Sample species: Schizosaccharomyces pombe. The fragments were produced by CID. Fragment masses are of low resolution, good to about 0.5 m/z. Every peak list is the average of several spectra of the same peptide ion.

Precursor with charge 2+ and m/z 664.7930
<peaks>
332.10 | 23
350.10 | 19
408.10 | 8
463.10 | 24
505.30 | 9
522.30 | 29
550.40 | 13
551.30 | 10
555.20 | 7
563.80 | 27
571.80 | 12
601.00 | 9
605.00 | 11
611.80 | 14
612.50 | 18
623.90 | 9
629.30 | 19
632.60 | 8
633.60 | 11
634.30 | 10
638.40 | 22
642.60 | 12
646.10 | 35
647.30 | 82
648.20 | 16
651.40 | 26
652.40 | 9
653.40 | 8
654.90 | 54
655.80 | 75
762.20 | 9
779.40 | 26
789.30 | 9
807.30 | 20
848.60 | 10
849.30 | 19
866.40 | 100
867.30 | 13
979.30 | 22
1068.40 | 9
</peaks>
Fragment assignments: 332.10 is b3-18, 350.10 is b3, 408.10 is y3, 463.10 is b4, 505.30 is y4-17, 522.30 is y4, 550.40 is b5, 563.80 is y9(2+), 634.30 is y5-17, 651.40 is y5, 652.40 is y5 isotope, 655.80 is prec-18(2+), 779.40 is y6, 789.30 is b7-18, 807.30 is b7, 849.30 is y7-17, 866.40 is y7, 867.30 is y7 isotope, 979.30 is y8, 1068.40 is b9
Best candidate: DSFLSQENM[+15.9949]NK [0.99]
Mods: oxidation on M9 | Intensity explained: 57% | Cleavages seen: 8 of 10 | Protein match: Uncharacterized zinc transporter P8A3.03 (SPAP8A3.03, Q9UT11) | Protein positions: 34-44 | Taxon: Schizosaccharomyces pombe